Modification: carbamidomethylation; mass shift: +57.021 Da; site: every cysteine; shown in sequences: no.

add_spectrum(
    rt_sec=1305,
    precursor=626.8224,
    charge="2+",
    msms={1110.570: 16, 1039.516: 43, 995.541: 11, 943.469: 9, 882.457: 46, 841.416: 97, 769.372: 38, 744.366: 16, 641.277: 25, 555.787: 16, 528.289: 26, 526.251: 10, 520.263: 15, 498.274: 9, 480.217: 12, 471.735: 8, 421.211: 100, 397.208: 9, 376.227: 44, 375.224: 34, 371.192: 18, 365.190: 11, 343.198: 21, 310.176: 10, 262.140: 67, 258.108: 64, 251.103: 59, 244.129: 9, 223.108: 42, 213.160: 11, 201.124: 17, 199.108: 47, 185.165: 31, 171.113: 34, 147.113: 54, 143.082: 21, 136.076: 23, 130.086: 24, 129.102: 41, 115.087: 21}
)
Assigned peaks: y1 147.11, y2 310.18, y3 397.21, y4 526.25, y5 641.28, y6 769.37, y7 882.46, y8 995.54, y8++ 498.27, y9 1110.57, y9++ 555.79, b2 143.08, b3 258.11, b4 371.19, b9 943.47, y1-H2O 129.10, y1-NH3 130.09, a2 115.09, a4 343.20, immonium Y 136.08
First choice: AADILKDESYK, secure
Elemental formula: C55H89N13O20
Error: -3.5 ppm
Bond coverage: 9 of 10
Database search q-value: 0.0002
Protein match: Universal stress protein Rv1636 (Rv1636, P9WFC9)
Location: 49-59
Looks chimeric with: VLPTPSEPQQR [z=2] - b2 213.16, y4 528.29, y6 744.37, y7 841.42, y9 1039.52

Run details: Species listed for the study: Homo sapiens and Mycobacterium tuberculosis H37Rv. The digest was prepared with trypsin. The data come from Q Exactive HF-X.